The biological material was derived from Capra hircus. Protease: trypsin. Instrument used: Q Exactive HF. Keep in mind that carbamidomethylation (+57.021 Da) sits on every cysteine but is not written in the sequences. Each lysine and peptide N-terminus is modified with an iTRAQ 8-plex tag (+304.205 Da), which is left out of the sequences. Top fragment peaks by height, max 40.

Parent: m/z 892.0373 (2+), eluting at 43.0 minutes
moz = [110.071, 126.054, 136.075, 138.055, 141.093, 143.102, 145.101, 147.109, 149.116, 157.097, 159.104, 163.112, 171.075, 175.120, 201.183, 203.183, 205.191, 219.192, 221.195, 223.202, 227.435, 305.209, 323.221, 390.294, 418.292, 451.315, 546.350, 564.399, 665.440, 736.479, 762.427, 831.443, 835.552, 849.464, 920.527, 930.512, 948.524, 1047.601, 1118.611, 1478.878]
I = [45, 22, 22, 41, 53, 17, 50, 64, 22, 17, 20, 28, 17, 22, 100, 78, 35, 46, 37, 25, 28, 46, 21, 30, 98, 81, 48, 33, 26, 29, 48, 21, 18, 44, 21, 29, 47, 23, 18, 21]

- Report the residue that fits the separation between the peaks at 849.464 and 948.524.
  A gap of 99.060 fits valine (V), residue mass 99.068.

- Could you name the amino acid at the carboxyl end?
  Lysine (K)

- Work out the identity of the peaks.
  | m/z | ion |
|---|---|
| 451.315 | y(1) |
| 564.399 | y(2) |
| 665.440 | y(3) |
| 736.479 | y(4) |
| 835.552 | y(5) |
| 418.292 | b(1) |
| 546.350 | b(2) |
| 762.427 | b(4) |
| 849.464 | b(5) |
| 948.524 | b(6) |
| 1047.601 | b(7) |
| 1118.611 | b(8) |
| 831.443 | b(5)-H2O |
| 930.512 | b(6)-H2O |
| 390.294 | a(1) |
| 920.527 | a(6) |
| 305.209 | cleaved tag |

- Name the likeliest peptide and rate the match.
  IQTDSVVATLK
Match confidence: 99%